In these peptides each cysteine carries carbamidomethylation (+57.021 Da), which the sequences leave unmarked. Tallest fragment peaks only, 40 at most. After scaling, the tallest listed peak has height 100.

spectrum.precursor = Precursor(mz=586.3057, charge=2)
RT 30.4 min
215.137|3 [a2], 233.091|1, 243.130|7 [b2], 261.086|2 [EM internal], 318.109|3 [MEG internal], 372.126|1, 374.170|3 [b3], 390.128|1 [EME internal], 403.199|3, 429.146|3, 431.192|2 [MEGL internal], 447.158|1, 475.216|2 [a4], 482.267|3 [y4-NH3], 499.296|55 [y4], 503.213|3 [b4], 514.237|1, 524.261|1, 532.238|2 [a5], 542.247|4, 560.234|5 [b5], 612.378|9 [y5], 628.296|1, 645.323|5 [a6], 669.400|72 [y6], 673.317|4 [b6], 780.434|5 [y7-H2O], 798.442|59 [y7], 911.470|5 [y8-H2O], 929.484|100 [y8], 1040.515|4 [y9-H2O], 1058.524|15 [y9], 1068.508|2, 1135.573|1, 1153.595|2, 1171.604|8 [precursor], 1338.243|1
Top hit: LEMEGLPNLR [0.99]
Modified residues: none
Error: -8.4 ppm
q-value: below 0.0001
Species: Periconia digitata
Neutral mass: 1170.597 Da
Order taken from the database: P7-R10

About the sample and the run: Species of origin: Periconia digitata. Sample details: strain: Y3 (CNCM I-4278); material: mycelium. Digested with trypsin. The data come from timsTOF Pro.